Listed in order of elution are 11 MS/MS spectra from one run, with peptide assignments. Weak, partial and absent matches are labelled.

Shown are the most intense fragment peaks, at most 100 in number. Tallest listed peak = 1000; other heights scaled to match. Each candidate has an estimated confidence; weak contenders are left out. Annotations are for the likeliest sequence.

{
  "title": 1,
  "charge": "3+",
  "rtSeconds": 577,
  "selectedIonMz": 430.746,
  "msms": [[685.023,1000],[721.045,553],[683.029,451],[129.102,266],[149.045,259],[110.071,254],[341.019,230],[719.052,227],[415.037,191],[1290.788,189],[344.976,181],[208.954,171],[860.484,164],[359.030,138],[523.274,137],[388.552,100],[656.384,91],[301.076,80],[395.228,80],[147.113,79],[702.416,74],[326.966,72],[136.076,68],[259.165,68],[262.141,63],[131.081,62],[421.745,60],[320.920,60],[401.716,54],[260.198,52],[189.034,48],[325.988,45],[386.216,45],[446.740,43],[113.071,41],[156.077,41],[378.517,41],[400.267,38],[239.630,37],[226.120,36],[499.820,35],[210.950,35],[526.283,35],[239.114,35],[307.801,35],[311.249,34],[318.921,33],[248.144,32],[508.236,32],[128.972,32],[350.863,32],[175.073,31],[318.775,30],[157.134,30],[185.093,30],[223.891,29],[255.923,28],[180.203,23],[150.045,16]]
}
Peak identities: none
Rank 1: not identified

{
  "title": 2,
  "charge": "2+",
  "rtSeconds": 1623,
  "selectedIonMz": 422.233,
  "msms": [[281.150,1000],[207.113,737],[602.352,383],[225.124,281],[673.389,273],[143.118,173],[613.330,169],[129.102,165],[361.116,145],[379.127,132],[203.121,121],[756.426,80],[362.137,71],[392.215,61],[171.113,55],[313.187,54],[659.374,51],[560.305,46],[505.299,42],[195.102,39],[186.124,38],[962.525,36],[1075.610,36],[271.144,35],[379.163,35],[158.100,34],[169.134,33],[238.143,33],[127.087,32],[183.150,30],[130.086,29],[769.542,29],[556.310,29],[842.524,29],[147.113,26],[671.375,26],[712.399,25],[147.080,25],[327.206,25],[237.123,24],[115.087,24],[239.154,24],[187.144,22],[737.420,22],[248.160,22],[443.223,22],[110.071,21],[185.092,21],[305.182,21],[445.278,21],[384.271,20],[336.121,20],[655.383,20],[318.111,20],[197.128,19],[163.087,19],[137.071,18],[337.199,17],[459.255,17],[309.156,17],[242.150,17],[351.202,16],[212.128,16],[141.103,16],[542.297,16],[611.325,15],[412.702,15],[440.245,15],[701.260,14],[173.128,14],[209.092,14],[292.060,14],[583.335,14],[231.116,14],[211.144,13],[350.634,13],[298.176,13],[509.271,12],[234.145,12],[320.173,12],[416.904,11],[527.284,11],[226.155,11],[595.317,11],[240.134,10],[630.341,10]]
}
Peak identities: y1 at 147.113 | y2 at 248.160 | y5 at 505.299 | y6 at 602.352 | y7 at 659.374 | y8 at 756.426 | b2 at 185.092 | b6 at 509.271 | y1-H2O at 129.102 | y1-NH3 at 130.086
Rank 1: SPGPAVSTK
Conf.: fairly high, 90%
Order taken from the database: A5-V6
Likely interfering peptide: MVGPPGTGK, 2+, precursor 422.22. Ions: b2 at 231.116 | y3 at 305.182 | y5 at 459.255 | y6 at 556.310 | y7 at 613.330 | y8 at 712.399

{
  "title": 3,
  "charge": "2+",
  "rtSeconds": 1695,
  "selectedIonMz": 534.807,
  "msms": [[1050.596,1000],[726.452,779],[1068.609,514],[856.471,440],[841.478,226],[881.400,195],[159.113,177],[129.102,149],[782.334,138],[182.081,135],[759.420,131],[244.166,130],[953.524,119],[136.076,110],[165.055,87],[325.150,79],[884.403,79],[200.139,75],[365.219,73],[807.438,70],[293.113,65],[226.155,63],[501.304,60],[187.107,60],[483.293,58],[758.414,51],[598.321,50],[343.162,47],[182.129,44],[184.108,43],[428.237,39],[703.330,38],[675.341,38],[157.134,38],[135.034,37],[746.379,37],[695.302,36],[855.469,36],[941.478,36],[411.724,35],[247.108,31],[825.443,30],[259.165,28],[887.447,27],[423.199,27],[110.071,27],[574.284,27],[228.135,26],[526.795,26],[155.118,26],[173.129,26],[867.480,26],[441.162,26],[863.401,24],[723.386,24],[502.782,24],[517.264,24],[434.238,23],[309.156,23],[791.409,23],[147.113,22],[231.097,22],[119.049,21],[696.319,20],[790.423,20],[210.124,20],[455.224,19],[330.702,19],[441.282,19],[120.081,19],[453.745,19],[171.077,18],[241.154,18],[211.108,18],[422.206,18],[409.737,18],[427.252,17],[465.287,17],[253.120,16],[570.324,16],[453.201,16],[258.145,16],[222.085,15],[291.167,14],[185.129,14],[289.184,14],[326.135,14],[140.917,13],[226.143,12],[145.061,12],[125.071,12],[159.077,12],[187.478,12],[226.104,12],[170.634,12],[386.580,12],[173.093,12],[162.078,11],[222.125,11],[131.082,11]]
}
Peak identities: y1 at 147.113 | y2 at 244.166 | y5 at 501.304 | y7 at 726.452 | y8 at 841.478 | b2 at 228.135 | b3 at 343.162 | b8 at 825.443 | y1-H2O at 129.102 | y2-H2O at 226.155 | y4-NH3 at 427.252 | y5-H2O at 483.293 | b2-H2O at 210.124 | b2-NH3 at 211.108 | b3-H2O at 325.150 | b3-NH3 at 326.135 | b4-H2O at 422.206 | b8-H2O at 807.438 | a2 at 200.139 | precursor at 1068.609 | int GSL at 258.145
Rank 1: QVDPKGSLPK
Conf.: high, 99%
Order taken from the database: Q1-V2, P4-K5, G6-L8
Likely interfering peptide: SVVSGSEMSGK, 2+, precursor 534.26. Ions: b2 at 187.107 | y3 at 291.167 | b6 at 517.264 | y7 at 695.302 | y8 at 782.334 | y9 at 881.400

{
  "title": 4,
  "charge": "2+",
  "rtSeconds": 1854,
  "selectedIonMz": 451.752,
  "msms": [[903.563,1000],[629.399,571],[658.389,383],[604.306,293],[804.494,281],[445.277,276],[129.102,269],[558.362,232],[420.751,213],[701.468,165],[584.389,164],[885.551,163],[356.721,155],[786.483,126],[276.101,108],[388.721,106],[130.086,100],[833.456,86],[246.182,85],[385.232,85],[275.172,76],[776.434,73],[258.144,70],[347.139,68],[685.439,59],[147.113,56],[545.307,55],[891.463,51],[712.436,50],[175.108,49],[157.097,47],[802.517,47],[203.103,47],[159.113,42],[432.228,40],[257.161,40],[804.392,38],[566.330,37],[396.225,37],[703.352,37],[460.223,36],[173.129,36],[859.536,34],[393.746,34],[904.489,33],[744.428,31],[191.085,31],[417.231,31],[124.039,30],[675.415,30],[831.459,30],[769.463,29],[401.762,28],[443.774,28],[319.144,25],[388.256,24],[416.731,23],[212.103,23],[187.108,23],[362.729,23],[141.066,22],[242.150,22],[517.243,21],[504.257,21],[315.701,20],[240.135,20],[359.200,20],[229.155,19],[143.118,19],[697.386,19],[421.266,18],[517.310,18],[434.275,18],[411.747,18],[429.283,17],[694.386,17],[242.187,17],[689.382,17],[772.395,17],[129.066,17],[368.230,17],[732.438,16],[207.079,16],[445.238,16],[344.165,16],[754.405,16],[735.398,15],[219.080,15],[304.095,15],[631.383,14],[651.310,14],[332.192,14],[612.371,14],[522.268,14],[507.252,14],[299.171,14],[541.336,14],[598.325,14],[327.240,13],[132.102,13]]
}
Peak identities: none
Rank 1: none found
Some peaks fit a peptide that may have been co-isolated: AGM(+15.99)ALGIQK, 2+, precursor 452.75. Ions: b2 at 129.066 | y1 at 147.113 | y2 at 275.172 | b3 at 276.101 | b4 at 347.139 | y3 at 388.256 | y4 at 445.277 | b5 at 460.223 | b6 at 517.243 | y5 at 558.362 | y6 at 629.399 | y7 at 776.434 | y8 at 833.456

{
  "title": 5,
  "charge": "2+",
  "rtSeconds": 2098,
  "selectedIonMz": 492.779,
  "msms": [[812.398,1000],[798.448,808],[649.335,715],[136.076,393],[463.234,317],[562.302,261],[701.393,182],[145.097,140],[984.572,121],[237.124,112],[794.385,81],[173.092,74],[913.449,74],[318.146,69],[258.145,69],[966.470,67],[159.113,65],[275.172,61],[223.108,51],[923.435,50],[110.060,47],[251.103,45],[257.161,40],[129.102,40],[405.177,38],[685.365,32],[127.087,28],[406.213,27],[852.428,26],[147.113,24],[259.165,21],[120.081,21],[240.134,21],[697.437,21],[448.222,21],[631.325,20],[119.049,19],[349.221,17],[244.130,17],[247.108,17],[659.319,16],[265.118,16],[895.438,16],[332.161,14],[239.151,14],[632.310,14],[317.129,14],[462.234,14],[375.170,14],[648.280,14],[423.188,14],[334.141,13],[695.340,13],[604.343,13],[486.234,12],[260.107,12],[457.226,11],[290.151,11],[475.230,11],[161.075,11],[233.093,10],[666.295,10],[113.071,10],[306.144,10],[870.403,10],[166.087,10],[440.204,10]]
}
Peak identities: none
Rank 1: unidentified
Some peaks fit a peptide that may have been co-isolated: ATYSVGMQK, 2+, precursor 492.75. Ions: y1 at 147.113 | b2 at 173.092 | y2 at 275.172 | y3 at 406.213 | b4 at 423.188 | y4 at 463.234 | y5 at 562.302 | y6 at 649.335 | y7 at 812.398 | y8 at 913.449

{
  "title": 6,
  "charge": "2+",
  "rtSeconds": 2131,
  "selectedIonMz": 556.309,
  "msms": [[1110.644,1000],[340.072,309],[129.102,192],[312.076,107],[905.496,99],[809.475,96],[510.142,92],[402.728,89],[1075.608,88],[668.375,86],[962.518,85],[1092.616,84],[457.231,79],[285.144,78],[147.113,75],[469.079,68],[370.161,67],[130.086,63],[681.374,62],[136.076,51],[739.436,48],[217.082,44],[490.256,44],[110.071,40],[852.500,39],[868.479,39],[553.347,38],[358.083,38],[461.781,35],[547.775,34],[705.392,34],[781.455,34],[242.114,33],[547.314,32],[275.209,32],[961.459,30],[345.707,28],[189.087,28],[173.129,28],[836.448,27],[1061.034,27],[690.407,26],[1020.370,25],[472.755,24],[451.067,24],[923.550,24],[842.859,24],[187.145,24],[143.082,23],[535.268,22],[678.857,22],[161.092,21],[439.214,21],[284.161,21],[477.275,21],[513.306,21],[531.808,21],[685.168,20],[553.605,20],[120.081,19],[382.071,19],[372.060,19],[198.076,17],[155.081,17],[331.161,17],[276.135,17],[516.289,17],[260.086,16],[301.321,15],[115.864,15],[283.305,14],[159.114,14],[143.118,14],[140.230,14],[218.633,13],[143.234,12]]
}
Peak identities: none
Rank 1: unassigned

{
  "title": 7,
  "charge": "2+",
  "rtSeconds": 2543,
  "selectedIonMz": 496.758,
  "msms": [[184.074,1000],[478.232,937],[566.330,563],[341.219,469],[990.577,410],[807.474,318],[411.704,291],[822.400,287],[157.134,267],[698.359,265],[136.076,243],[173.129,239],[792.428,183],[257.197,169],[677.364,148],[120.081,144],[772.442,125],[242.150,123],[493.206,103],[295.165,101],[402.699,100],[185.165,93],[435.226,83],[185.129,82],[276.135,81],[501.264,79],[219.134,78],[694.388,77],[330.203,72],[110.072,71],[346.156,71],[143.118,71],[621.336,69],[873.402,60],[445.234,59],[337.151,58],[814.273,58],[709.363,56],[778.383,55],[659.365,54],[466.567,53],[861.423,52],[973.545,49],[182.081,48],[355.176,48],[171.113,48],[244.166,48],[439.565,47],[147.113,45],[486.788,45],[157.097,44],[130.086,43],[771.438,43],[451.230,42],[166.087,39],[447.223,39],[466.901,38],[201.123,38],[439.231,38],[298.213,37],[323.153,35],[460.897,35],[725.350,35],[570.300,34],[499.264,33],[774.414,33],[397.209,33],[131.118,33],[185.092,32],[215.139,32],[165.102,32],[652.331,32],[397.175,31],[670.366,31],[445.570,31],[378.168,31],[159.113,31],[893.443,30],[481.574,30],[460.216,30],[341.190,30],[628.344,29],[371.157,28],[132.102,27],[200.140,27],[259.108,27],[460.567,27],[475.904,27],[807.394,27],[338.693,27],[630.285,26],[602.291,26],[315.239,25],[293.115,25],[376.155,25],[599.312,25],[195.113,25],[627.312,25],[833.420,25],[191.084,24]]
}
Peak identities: none
Rank 1: not identified

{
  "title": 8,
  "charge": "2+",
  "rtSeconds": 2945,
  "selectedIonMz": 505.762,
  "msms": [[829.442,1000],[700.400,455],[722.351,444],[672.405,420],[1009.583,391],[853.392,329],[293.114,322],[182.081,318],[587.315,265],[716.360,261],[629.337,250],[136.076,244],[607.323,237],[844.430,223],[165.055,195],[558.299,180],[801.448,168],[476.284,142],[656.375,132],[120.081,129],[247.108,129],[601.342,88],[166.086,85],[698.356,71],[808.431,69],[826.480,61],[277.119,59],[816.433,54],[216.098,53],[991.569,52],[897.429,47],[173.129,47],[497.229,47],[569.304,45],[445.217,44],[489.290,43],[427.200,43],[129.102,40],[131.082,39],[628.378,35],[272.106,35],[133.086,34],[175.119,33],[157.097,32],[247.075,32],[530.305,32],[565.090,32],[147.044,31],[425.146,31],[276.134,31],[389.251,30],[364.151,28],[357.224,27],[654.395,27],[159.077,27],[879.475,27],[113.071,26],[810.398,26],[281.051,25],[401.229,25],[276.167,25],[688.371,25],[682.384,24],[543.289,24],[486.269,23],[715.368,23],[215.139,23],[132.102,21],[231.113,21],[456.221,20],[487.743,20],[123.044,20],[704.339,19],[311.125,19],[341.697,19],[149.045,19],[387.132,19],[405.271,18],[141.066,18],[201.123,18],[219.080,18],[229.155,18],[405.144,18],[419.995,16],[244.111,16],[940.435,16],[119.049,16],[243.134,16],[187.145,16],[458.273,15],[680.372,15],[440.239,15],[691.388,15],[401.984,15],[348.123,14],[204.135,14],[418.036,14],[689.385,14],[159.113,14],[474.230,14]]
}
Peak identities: y1 at 182.081 | y2 at 311.125 | y6 at 810.398 | y7 at 897.429 | b2 at 201.123 | b3 at 357.224 | b4 at 486.269 | b5 at 587.315 | b6 at 700.400 | b7 at 829.442 | y2-H2O at 293.114 | b5-H2O at 569.304 | b6-H2O at 682.384 | b6-H2O++ at 341.697 | a2 at 173.129 | a4 at 458.273 | a6 at 672.405 | a7 at 801.448 | int SRET at 474.230 | imm(Y) at 136.076
Rank 1: LSRETIEY
Conf.: high, 98%
Order taken from the database: none
Likely interfering peptide: GTMDMSITR, 2+, precursor 506.23. Ions: b2 at 159.077 | y1 at 175.119 | y2 at 276.167 | y3 at 389.251 | b4 at 405.144 | y4 at 476.284 | y5 at 607.323 | y6 at 722.351 | y7 at 853.392

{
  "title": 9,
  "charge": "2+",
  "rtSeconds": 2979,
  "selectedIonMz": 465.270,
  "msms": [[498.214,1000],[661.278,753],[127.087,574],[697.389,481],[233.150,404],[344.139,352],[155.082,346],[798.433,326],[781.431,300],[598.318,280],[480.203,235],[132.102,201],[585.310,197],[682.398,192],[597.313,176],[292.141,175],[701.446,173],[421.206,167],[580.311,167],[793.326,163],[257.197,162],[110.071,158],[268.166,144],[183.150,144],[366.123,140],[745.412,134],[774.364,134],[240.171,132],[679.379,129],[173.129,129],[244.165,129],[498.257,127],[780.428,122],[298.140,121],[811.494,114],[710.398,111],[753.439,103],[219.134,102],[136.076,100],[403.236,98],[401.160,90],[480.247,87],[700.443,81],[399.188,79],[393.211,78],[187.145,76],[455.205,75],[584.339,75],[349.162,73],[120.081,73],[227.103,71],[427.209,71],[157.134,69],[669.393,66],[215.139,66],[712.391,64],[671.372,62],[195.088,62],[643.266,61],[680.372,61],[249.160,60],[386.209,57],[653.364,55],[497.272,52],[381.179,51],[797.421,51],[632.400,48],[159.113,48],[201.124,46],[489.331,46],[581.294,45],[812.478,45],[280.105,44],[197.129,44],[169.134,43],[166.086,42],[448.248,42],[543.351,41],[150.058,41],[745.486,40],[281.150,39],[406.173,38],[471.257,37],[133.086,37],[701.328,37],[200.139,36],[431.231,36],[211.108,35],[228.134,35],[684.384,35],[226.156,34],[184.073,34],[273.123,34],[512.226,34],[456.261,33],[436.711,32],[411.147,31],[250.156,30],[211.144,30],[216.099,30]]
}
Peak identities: y1 at 132.102 | y2 at 233.150 | b2 at 211.144 | b3 at 268.166 | b5 at 497.272 | b6 at 598.318 | b7 at 697.389 | b8 at 798.433 | y2-H2O at 215.139 | b3-H2O at 250.156 | b5-NH3 at 480.247 | b6-H2O at 580.311 | b6-NH3 at 581.294 | b7-H2O at 679.379 | b8-H2O at 780.428 | a2 at 183.150 | a3 at 240.171 | a7 at 669.393 | precursor-H2O++ at 456.261
Rank 1: IPGTQTVTL
Conf.: fairly high, 90%
Order taken from the database: I1-P2, T4-Q5

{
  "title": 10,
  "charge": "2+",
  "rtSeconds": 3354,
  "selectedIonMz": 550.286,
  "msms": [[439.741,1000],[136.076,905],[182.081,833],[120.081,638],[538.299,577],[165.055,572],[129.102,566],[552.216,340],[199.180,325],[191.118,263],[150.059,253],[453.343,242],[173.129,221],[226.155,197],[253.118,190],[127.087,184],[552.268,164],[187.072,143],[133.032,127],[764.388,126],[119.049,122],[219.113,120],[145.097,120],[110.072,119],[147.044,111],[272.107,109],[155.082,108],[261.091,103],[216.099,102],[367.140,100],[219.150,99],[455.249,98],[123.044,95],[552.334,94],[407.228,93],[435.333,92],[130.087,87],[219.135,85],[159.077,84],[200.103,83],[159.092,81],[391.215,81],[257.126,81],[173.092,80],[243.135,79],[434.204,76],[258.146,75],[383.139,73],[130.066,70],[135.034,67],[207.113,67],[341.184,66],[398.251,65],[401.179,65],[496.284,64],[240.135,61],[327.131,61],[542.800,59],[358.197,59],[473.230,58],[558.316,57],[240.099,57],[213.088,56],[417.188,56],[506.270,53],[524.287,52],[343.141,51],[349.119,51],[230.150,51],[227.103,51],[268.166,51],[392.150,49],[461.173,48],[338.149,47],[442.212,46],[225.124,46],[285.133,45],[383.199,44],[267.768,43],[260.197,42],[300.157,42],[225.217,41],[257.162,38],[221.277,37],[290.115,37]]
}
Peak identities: none
Rank 1: no peptide assigned

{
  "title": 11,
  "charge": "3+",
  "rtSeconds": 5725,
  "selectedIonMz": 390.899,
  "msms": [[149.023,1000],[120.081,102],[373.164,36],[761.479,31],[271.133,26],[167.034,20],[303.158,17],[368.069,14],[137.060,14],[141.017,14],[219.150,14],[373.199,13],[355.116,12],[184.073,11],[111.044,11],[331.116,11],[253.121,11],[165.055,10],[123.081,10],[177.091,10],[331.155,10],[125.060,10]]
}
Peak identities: none
Rank 1: none found

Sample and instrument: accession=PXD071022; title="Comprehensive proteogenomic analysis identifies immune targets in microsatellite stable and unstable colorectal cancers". Sample origin: Homo sapiens. Experimental condition: material: primary tumor tissue (colon); clinical group: colorectal adenocarcinoma; extract: HLA class I peptides (W6/32 immunoprecipitation). No protease was used to prepare these peptides. MS used: Orbitrap Ascend.